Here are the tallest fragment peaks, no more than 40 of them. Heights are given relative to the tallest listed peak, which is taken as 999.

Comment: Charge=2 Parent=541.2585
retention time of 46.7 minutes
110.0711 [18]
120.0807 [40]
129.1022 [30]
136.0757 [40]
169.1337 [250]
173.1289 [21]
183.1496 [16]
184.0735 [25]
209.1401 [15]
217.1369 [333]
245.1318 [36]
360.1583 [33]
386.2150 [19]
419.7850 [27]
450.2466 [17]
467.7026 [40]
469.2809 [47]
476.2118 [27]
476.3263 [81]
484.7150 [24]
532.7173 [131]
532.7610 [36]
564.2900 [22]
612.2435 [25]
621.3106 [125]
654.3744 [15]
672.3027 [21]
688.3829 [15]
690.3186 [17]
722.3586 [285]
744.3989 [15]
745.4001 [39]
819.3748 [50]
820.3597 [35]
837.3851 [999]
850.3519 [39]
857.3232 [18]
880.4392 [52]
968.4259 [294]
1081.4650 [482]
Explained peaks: 120.0807 -> immonium F, 217.1369 -> a2, 245.1318 -> b2, 360.1583 -> b3, 450.2466 -> y3, 484.7150 -> y8(2+), 564.2900 -> y4, 621.3106 -> y5, 722.3586 -> y6, 819.3748 -> y7-H2O, 820.3597 -> y7-NH3, 837.3851 -> y7, 968.4259 -> y8
Possible sequences:
* IMDTGNQRF, probability 0.99
Chemical formula: C45H72N14O15S
Theoretical neutral mass: 1080.5022 Da
Mass error: +0.2 ppm
Share of listed intensity explained: 59%
Bonds covered: 6 of 8
From protein: Amyloid beta precursor protein binding family B member 2 (APBB2, Q92870)
Observed mass: 1080.502 Da

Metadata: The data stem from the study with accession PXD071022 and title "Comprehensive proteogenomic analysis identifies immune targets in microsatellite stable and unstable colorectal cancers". Species of origin: Homo sapiens. No protease digestion was performed before the peptides were measured. MS used: Orbitrap Ascend.